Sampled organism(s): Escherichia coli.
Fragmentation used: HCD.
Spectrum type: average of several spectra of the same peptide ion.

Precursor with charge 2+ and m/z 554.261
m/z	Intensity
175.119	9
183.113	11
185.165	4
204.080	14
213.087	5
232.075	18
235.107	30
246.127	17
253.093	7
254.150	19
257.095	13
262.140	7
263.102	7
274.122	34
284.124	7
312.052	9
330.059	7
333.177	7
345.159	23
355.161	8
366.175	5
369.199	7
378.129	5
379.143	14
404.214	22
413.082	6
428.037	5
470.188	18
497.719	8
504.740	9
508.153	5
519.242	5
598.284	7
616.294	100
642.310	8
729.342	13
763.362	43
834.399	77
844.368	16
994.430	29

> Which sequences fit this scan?
IC[Carbamidomethyl]AFPDAADK [99%]

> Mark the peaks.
[(616.294, "y6"), (834.399, "y8"), (763.362, "y7"), (274.122, "b2"), (994.430, "y9"), (345.159, "b3"), (404.214, "y4"), (470.188, "int. PDAAD"), (232.075, "int. C[Carbamidomethyl]A"), (246.127, "a2"), (379.143, "int. C[Carbamidomethyl]AF"), (204.080, "int. C[Carbamidomethyl]A-CO"), (355.161, "int. PDAA"), (497.719, "y9++"), (333.177, "y3"), (284.124, "int. PDA"), (262.140, "y2"), (598.284, "y6-H2O"), (213.087, "int. PD"), (519.242, "y5")]

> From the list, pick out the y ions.
y2, y3, y4, y5, y6, y7, y8 and y9.

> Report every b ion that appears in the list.
b2 and b3.